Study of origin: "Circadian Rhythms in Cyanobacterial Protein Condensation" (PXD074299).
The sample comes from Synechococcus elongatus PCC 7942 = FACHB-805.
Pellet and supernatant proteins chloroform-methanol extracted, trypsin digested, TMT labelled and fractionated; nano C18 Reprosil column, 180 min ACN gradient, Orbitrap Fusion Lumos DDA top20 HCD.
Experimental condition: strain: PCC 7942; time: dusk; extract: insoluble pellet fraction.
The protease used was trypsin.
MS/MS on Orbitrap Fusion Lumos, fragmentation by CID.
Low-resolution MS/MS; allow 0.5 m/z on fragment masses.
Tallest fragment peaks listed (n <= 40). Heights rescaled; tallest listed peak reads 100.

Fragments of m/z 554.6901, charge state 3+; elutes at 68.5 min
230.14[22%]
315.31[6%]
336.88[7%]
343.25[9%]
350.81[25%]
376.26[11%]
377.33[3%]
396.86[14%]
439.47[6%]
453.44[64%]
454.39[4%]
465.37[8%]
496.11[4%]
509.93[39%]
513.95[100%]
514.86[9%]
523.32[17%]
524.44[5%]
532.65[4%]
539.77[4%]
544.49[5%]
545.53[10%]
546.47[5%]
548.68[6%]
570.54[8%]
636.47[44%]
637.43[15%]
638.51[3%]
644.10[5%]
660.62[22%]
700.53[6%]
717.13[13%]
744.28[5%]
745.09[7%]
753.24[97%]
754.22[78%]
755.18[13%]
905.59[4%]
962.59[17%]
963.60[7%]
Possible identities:
#1 (tmt)-IK(tmt)PGGDIFK(tmt) (firm)
Modifications: a TMT 6/10/11-plex tag on the N-terminus, a TMT 6/10/11-plex tag on K2 and a TMT 6/10/11-plex tag on K9
Elemental formula: C70[13C]12H135N14[15N]3O18
Error: +0.0 ppm
Intensity explained: 42%
Fragment matches:
230.14[22%] <n/a>
315.31[6%] <a1>
336.88[7%] <n/a>
343.25[9%] <b1>
350.81[25%] <b2^2+>
376.26[11%] <y1>
377.33[3%] <y1 isotope>
396.86[14%] <n/a>
439.47[6%] <n/a>
453.44[64%] <n/a>
454.39[4%] <n/a>
465.37[8%] <n/a>
496.11[4%] <n/a>
509.93[39%] <n/a>
513.95[100%] <b6^2+>
514.86[9%] <n/a>
523.32[17%] <y2>
524.44[5%] <y2 isotope>
532.65[4%] <n/a>
539.77[4%] <n/a>
544.49[5%] <n/a>
545.53[10%] <n/a>
546.47[5%] <n/a>
548.68[6%] <precursor-H2O^3+>
570.54[8%] <b7^2+>
636.47[44%] <y3>
637.43[15%] <y3 isotope>
638.51[3%] <n/a>
644.10[5%] <b8^2+>
660.62[22%] <y8^2+>
700.53[6%] <b2>
717.13[13%] <n/a>
744.28[5%] <n/a>
745.09[7%] <n/a>
753.24[97%] <n/a>
754.22[78%] <n/a>
755.18[13%] <n/a>
905.59[4%] <n/a>
962.59[17%] <y7>
963.60[7%] <y7 isotope>